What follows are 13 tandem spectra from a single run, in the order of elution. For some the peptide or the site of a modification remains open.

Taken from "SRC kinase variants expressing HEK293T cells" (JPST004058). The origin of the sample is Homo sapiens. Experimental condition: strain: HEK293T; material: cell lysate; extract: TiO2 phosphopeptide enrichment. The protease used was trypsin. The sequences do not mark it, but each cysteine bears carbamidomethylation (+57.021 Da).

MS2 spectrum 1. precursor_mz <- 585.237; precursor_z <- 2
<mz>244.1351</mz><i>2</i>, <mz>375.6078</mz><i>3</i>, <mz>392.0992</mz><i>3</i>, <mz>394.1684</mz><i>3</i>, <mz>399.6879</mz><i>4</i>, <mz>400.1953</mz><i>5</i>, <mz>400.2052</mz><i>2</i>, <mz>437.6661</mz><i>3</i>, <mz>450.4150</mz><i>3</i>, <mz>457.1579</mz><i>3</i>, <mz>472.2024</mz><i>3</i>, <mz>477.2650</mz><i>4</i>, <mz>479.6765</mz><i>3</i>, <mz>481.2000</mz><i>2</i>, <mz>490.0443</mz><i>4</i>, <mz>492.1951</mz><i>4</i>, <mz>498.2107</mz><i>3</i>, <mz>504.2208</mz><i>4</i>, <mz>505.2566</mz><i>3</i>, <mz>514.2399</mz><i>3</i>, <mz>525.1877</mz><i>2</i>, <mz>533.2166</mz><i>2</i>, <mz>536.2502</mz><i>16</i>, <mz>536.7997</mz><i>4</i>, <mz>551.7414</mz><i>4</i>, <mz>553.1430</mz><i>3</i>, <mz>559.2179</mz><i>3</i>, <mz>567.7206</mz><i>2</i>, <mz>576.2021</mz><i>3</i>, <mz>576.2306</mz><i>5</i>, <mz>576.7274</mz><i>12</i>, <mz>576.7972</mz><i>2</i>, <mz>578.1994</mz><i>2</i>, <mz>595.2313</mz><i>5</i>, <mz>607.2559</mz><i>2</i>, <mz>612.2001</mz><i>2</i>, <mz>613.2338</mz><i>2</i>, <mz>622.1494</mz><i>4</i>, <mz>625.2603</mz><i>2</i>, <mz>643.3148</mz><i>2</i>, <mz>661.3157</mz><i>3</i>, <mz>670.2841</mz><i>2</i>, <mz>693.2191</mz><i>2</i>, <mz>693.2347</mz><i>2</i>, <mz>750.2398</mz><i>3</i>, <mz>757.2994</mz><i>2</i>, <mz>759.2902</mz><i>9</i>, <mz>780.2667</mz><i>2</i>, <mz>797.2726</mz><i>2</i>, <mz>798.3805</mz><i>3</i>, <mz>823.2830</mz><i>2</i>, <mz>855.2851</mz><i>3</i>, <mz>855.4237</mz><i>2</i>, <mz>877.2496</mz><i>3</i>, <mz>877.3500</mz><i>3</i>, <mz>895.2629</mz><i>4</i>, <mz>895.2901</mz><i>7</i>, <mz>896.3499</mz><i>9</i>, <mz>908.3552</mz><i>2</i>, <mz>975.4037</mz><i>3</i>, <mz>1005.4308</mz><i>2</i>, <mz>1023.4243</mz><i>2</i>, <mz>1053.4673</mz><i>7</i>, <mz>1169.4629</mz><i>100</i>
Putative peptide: WSHSDS(+79.97)DKK (50%); or WSHS(+79.97)DSDKK (50%)
Same sequence; the site is what is uncertain.
Assignments (first sequence): 759.2902 (y6), 896.3499 (y7), 492.1951 (y8++), 498.2107 (b4), 613.2338 (b5), 895.2629 (b7), 661.3157 (y6-H3PO4), 798.3805 (y7-H3PO4), 399.6879 (y7-H3PO4++), 595.2313 (b5-H2O), 877.2496 (b7-H2O), 536.2502 (p-H3PO4++), 576.2306 (p-H2O++), 576.7274 (p-NH3++), 1169.4629 (p)

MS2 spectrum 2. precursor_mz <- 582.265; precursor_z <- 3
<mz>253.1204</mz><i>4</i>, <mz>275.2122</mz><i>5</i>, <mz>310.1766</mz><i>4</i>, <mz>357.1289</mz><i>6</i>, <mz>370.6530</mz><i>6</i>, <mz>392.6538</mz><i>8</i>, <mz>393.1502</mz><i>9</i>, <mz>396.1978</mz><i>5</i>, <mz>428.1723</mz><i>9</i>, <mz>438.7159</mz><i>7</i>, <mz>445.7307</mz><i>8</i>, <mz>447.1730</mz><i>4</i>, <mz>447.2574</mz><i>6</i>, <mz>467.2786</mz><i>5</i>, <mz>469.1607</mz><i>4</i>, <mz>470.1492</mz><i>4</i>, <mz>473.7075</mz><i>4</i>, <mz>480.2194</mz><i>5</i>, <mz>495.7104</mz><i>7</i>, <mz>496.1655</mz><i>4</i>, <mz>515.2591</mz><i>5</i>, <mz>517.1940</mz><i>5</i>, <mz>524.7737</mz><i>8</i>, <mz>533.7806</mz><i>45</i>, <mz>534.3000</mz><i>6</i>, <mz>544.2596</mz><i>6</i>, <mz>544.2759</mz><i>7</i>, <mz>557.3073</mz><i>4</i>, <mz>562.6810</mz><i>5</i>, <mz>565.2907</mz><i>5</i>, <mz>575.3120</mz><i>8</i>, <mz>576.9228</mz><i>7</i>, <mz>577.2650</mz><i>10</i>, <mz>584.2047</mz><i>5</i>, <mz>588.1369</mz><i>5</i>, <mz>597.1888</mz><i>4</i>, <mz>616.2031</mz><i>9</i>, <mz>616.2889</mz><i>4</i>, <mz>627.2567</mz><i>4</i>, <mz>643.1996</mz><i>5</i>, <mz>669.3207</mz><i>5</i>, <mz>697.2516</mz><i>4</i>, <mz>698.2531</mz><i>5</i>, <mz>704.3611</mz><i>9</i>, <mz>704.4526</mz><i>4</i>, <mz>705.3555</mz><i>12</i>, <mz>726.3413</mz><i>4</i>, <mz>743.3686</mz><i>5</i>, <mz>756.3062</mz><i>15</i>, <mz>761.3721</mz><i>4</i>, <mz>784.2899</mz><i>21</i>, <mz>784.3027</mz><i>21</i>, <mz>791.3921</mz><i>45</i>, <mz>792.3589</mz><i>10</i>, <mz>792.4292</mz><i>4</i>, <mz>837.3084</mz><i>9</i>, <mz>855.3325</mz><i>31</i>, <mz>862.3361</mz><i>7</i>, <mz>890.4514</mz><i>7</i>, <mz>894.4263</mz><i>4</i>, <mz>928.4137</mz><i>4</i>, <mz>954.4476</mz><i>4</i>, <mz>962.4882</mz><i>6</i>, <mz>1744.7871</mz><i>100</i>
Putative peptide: DKY(+79.97)EPAAVSEQGDKK (99%)
Assignments: 275.2122 (y2), 447.2574 (y4), 575.3120 (y5), 704.3611 (y6), 791.3921 (y7), 396.1978 (y7++), 890.4514 (y8), 445.7307 (y8++), 565.2907 (y11++), 616.2031 (b4), 357.1289 (b5++), 784.2899 (b6), 392.6538 (b6++), 855.3325 (b7), 428.1723 (b7++), 557.3073 (y5-H2O), 837.3084 (b7-H2O), 1744.7871 (p)

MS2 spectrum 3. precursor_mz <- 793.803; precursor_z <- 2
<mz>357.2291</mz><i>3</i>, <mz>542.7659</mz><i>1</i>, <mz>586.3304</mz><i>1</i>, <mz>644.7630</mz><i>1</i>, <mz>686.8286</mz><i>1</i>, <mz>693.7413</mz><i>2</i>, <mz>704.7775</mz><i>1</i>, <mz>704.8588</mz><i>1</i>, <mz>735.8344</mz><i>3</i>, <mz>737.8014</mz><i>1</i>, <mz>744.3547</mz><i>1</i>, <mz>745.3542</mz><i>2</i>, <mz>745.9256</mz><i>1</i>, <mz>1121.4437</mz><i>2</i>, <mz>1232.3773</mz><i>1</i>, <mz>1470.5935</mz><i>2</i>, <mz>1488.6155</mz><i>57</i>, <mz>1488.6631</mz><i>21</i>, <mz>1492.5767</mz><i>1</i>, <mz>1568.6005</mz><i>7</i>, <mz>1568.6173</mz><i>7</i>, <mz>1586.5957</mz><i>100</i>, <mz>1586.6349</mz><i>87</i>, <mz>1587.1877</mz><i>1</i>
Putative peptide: SIRPDNMS(+79.97)EY(+79.97)SK (30%); or SIRPDNMSEY(+79.97)S(+79.97)K (15%); or SIRPDNMS(+79.97)EYS(+79.97)K (15%)
Same sequence; the site is what is uncertain.
Assignments (first sequence): 693.7413 (y10++), 357.2291 (b3), 644.7630 (y10-H3PO4++), 1586.5957 (p)

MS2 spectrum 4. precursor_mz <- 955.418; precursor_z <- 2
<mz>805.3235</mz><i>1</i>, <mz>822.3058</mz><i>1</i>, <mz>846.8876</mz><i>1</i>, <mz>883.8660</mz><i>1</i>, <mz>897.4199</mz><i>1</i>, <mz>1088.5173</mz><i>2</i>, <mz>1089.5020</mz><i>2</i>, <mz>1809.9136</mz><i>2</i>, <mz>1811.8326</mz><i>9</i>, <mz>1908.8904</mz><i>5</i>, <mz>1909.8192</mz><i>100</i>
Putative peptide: FQEQECPPS(+79.97)PEPTRK (45%); or FQEQECPPSPEPT(+79.97)RK (10%)
Same sequence; the site is what is uncertain.
Assignments (first sequence): 1088.5173 (y9), 822.3058 (b6), 1909.8192 (p)

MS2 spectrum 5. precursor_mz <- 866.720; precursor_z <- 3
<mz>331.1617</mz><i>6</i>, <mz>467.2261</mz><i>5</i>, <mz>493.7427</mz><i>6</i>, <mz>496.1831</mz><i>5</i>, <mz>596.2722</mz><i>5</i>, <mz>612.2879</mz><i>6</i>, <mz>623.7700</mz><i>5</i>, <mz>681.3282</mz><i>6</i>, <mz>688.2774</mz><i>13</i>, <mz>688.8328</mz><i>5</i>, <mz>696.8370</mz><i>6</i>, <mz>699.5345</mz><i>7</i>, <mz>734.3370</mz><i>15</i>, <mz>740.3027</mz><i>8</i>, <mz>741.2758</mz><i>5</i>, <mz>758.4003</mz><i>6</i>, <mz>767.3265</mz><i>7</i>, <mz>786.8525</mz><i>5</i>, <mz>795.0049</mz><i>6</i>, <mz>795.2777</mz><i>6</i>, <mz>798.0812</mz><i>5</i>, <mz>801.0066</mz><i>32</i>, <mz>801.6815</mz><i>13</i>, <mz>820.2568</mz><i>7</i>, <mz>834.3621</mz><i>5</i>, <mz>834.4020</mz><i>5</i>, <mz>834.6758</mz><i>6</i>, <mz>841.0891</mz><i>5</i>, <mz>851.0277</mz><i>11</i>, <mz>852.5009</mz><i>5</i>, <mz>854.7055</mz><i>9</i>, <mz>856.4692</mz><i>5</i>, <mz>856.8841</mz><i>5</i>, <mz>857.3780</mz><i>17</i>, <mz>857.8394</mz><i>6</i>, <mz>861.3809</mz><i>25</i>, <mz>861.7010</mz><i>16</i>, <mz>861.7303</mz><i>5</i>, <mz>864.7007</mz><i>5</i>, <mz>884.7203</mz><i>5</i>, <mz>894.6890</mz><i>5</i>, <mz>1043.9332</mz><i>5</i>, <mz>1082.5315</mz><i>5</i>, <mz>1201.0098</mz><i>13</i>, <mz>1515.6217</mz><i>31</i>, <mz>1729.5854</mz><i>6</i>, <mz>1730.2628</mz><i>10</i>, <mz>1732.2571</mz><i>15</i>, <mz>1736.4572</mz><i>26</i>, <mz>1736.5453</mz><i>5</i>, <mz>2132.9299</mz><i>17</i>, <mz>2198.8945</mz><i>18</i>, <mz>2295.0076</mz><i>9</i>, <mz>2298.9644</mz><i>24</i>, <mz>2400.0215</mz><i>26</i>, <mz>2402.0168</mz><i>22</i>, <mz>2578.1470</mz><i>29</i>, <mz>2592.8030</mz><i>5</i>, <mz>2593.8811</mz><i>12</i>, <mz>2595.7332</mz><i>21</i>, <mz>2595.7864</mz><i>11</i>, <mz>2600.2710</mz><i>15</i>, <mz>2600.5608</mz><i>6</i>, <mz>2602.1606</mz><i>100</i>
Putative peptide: VVTTNY(+79.97)KPVANHQY(+79.97)NIEYER (85%)
Assignments: 467.2261 (y3), 596.2722 (y4), 856.8841 (y13++), 2298.9644 (y17), 2400.0215 (y18), 1082.5315 (b9), 2295.0076 (b18), 740.3027 (b6-H2O), 741.2758 (b6-NH3)

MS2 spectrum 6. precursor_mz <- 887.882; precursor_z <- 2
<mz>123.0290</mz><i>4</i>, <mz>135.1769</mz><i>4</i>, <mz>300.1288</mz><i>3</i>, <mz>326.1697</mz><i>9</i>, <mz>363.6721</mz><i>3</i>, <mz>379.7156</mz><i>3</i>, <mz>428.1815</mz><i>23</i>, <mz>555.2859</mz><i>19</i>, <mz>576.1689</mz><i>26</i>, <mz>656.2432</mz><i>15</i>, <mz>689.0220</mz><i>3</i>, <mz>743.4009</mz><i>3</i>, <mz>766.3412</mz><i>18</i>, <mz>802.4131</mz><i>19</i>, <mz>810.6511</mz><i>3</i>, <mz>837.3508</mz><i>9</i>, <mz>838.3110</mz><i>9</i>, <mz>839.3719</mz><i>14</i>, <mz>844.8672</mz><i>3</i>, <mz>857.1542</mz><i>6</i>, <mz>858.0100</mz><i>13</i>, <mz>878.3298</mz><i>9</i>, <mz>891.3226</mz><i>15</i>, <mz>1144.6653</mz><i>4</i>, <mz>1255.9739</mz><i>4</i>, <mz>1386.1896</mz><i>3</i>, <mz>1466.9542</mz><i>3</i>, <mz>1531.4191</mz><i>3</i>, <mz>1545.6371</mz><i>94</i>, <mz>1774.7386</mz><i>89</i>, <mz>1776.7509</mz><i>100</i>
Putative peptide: TQPDLPATTY(+79.97)DSETR (50%)
Assignments: 1545.6371 (y13), 837.3508 (y14++), 555.2859 (b5), 326.1697 (internal-PDL)

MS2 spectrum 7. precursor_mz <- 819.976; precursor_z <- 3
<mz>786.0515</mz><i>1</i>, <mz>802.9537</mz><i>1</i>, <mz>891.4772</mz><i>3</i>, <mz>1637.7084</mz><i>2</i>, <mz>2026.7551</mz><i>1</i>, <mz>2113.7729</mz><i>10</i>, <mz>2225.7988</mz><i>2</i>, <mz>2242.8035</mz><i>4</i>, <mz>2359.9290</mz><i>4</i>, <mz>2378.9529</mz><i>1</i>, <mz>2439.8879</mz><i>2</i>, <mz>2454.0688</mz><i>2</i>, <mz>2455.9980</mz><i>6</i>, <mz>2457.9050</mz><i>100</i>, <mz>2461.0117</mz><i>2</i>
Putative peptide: SQESGYY(+79.97)DRMDY(+79.97)EDDRLR (20%); or SQESGY(+79.97)YDRMDY(+79.97)EDDRLR (15%); or SQESGY(+79.97)Y(+79.97)DRMDYEDDRLR (15%)
Same sequence; the site is what is uncertain.
Assignments (first sequence): 2026.7551 (y14), 2113.7729 (y15), 2242.8035 (y16), 2225.7988 (y16-NH3), 2457.9050 (p)

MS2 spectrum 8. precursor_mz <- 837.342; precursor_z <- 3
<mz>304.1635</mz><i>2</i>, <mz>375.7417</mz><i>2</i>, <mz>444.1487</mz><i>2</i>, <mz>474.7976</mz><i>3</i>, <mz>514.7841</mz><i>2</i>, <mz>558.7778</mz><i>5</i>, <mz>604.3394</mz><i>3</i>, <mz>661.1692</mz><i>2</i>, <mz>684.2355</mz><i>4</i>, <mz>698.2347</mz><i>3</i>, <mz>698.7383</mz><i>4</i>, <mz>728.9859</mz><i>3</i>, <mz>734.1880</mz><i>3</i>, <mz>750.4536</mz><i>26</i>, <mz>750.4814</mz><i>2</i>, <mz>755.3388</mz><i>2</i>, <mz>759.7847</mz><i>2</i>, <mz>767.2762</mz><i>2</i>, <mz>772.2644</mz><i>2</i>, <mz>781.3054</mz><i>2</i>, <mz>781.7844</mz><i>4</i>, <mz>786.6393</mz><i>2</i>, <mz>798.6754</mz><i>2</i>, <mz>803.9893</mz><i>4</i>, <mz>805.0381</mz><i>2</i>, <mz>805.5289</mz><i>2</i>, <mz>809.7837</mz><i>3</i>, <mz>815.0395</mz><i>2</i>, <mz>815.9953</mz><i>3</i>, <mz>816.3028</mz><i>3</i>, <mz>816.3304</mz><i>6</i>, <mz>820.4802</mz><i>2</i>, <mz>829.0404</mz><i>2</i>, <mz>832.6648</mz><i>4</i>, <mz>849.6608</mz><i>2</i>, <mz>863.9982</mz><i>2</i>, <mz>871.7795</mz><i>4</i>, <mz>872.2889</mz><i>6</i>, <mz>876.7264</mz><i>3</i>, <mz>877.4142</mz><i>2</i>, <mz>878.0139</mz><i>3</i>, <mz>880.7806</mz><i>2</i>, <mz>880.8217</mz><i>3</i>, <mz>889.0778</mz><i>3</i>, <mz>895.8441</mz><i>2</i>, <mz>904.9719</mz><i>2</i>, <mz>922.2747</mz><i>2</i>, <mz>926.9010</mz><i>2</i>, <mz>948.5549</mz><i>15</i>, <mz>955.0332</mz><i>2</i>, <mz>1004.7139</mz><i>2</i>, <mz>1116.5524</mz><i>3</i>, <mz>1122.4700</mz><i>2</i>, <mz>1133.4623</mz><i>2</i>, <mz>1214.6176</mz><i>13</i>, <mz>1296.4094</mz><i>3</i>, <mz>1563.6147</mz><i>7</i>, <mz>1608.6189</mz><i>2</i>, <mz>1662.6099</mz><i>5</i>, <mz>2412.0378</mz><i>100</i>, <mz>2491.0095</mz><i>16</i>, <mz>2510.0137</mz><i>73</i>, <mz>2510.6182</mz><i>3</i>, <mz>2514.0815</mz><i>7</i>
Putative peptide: S(+79.97)NSQSDSHDEEVS(+79.97)PTPPNPVVK (30%); or SNS(+79.97)QSDSHDEEVS(+79.97)PTPPNPVVK (15%); or SNSQS(+79.97)DSHDEEVS(+79.97)PTPPNPVVK (10%); or SNSQSDS(+79.97)HDEEVS(+79.97)PTPPNPVVK (5%)
Same sequence; the site is what is uncertain.
Assignments (first sequence): 750.4536 (y7), 948.5549 (y9), 1214.6176 (y11), 1296.4094 (b11), 698.2347 (b12++), 880.7806 (b15++), 1662.6099 (b15-H3PO4), 871.7795 (b15-H2O++), 872.2889 (b15-NH3++), 1133.4623 (b21-H3PO4++), 2510.0137 (p), 698.7383 (b12++ isotope)

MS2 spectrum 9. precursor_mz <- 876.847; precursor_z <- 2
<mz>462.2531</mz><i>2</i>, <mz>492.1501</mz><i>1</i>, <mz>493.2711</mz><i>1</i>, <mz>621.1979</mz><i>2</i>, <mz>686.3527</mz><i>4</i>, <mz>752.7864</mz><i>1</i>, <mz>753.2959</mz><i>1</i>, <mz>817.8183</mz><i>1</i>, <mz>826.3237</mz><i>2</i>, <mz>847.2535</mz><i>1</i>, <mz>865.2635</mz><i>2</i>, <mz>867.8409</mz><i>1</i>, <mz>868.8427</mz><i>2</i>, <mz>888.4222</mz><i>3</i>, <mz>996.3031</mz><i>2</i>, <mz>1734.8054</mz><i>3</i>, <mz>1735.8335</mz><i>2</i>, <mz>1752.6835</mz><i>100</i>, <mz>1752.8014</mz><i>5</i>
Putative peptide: TFY(+79.97)EDEMASHLDSK (99%)
Assignments: 462.2531 (y4), 686.3527 (y6), 888.4222 (y8), 752.7864 (y12++), 826.3237 (y13++), 492.1501 (b3), 621.1979 (b4), 865.2635 (b6), 996.3031 (b7), 817.8183 (y13-NH3++), 847.2535 (b6-H2O), 867.8409 (p-H2O++), 1752.6835 (p)

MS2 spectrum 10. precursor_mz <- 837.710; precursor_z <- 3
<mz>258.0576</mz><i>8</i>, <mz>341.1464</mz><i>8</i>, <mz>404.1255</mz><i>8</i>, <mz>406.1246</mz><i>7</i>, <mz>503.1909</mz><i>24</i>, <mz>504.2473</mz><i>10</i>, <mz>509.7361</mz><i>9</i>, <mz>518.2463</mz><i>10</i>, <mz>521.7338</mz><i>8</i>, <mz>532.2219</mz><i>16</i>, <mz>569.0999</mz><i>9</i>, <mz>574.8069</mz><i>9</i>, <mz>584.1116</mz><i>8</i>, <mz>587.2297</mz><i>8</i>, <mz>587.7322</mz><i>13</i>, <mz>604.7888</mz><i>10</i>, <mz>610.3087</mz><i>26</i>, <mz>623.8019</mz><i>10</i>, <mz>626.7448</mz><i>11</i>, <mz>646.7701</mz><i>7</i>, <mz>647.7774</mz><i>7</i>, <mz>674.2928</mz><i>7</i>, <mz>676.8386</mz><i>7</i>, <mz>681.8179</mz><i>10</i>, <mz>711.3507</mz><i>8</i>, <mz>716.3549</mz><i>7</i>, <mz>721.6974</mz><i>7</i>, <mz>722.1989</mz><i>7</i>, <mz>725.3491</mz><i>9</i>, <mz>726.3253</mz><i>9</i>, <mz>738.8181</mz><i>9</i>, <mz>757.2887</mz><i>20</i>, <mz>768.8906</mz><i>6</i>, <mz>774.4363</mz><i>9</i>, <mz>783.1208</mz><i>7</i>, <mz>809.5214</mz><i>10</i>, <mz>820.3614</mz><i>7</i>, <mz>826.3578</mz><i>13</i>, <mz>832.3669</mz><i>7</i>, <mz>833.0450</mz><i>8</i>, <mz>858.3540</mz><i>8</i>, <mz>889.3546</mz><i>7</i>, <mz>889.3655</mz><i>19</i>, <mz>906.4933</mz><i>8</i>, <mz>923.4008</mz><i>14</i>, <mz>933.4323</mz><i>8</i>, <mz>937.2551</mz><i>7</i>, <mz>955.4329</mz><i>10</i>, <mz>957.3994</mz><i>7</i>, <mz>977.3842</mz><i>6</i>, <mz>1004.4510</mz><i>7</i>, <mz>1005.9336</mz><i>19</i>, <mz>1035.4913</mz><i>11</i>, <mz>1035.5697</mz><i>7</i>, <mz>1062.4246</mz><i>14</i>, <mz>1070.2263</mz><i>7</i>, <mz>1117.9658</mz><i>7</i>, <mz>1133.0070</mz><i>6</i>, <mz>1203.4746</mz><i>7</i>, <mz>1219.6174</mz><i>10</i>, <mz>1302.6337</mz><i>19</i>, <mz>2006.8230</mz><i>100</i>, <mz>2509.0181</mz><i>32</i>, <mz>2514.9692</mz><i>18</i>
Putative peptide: NAEDVQHQILATESSNQEY(+79.97)VR (60%)
Assignments: 1062.4246 (y8), 646.7701 (y10++), 738.8181 (y12++), 1035.4913 (b9), 518.2463 (b9++), 1219.6174 (b11), 610.3087 (b11++), 725.3491 (b13++), 933.4323 (b17++), 757.2887 (y5-NH3), 957.3994 (y7-H2O), 587.2297 (y9-H2O++), 587.7322 (y9-NH3++), 509.7361 (b9-NH3++), 1302.6337 (b12-H2O), 716.3549 (b13-H2O++)

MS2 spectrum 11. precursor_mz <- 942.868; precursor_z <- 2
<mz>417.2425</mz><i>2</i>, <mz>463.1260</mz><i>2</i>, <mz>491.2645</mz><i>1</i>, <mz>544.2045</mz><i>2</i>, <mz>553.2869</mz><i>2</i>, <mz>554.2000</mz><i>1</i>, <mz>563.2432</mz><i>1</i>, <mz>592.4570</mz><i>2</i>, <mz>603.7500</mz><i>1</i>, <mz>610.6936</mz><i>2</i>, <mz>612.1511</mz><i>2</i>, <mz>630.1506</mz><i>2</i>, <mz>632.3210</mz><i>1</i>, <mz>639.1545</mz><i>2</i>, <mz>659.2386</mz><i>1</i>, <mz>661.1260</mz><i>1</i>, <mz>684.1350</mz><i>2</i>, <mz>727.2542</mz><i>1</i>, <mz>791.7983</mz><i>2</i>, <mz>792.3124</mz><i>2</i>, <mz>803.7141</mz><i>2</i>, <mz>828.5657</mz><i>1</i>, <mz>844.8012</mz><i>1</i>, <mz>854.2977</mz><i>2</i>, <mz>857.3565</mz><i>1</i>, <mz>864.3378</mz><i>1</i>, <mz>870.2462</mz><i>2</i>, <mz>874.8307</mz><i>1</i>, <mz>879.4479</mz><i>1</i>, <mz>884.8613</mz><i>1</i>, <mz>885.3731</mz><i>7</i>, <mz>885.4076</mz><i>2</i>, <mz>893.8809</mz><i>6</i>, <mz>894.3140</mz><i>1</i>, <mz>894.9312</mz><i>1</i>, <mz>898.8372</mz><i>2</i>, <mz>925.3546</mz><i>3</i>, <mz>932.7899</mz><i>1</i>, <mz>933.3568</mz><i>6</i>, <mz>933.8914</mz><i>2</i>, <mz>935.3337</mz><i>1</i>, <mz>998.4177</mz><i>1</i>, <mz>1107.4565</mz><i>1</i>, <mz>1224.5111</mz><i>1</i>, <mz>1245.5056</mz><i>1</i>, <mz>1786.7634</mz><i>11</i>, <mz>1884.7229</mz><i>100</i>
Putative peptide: TGFSTS(+79.97)PESPYT(+79.97)HWK (10%); or TGFSTS(+79.97)PESPY(+79.97)THWK (10%); or TGFSTS(+79.97)PES(+79.97)PYTHWK (10%); or T(+79.97)GFSTSPESPYT(+79.97)HWK (5%)
Same sequence; the site is what is uncertain.
Assignments (first sequence): 998.4177 (y7), 1224.5111 (y9), 553.2869 (y4-H3PO4), 603.7500 (y9-H2O++), 563.2432 (b6-H3PO4), 893.8809 (p-H3PO4++), 1884.7229 (p)

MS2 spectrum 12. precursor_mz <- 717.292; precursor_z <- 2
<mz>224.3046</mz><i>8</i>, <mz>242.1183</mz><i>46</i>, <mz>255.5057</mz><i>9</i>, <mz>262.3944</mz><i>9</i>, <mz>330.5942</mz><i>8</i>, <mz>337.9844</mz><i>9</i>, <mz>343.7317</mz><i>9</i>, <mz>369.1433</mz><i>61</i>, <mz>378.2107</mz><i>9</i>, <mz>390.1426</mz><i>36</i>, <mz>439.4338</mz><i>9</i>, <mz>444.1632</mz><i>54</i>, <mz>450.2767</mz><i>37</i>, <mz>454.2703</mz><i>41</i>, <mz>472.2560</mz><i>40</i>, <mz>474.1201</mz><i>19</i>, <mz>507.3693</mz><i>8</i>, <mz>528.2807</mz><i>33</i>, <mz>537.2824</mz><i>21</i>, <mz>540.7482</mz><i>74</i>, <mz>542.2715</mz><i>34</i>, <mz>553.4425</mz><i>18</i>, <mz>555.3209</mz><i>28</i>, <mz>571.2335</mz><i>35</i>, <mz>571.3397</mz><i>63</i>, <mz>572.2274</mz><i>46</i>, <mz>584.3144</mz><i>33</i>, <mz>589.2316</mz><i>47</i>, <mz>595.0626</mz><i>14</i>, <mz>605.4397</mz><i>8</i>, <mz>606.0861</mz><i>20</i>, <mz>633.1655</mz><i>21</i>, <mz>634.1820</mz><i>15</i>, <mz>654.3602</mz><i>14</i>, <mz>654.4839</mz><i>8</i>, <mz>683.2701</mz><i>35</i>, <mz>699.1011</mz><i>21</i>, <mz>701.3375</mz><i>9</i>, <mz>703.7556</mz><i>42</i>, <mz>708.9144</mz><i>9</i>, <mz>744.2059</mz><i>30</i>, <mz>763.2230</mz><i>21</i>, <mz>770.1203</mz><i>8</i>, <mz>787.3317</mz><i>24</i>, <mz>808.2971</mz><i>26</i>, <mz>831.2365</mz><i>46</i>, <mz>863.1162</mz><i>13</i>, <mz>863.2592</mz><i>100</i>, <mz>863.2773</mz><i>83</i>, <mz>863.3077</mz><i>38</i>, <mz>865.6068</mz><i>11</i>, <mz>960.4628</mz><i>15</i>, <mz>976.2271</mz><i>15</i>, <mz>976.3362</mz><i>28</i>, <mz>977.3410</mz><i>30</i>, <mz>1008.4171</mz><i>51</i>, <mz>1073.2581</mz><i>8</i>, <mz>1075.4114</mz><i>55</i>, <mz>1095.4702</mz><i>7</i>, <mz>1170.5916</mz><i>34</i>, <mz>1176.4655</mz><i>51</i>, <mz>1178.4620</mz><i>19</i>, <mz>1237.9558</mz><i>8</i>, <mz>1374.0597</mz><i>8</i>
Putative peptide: AWTVLTEY(+79.97)Y(+79.97)K (99%)
Assignments: 390.1426 (y2), 633.1655 (y3), 863.2592 (y5), 976.3362 (y6), 1075.4114 (y7), 1176.4655 (y8), 744.2059 (y4-H2O), 654.3602 (b6-H2O), 977.3410 (y6 isotope)

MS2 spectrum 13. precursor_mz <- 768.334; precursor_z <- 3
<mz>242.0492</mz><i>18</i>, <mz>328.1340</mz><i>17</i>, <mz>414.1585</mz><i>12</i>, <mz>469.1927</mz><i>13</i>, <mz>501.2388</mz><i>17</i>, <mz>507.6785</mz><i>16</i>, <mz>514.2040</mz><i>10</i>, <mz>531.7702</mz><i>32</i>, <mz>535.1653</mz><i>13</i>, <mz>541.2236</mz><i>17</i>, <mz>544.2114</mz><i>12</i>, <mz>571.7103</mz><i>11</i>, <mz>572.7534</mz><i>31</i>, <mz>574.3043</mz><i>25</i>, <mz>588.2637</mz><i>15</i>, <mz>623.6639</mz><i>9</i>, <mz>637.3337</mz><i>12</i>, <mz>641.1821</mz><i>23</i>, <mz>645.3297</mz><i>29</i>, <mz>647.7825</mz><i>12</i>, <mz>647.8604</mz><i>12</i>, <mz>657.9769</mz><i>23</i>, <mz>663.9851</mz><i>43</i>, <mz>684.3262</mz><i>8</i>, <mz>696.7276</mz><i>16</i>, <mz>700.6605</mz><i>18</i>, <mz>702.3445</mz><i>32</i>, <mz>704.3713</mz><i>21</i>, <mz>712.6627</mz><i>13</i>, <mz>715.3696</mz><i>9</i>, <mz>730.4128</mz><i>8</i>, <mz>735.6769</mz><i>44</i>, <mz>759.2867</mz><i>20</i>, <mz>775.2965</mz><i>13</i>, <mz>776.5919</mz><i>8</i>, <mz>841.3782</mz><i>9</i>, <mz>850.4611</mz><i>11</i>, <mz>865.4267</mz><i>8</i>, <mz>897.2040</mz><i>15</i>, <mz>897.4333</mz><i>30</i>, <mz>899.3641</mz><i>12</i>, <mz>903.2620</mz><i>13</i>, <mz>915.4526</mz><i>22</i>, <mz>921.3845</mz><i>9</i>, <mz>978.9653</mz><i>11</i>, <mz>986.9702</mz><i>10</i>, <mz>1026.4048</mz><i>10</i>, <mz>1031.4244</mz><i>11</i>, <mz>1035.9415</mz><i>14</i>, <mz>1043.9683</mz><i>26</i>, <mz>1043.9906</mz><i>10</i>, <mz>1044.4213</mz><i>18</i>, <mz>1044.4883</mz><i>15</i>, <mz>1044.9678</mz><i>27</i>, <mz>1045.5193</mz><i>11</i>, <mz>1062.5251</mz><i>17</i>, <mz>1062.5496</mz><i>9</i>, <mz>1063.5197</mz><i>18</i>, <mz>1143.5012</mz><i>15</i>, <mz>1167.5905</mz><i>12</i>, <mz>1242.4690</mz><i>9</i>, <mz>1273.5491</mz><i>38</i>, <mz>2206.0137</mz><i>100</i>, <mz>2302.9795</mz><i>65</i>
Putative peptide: SES(+79.97)QEEMLQVFNVETHTSK (60%); or S(+79.97)ESQEEMLQVFNVETHTSK (30%)
Same sequence; the site is what is uncertain.
Assignments (first sequence): 702.3445 (y6), 915.4526 (y8), 1062.5251 (y9), 531.7702 (y9++), 645.3297 (y11++), 1043.9683 (y17++), 641.1821 (b5), 684.3262 (y6-H2O), 897.4333 (y8-H2O), 414.1585 (b4-H3PO4), 1044.4213 (b9-H3PO4), 1143.5012 (b10-H3PO4), 735.6769 (p-H3PO4+++), 1063.5197 (y9 isotope)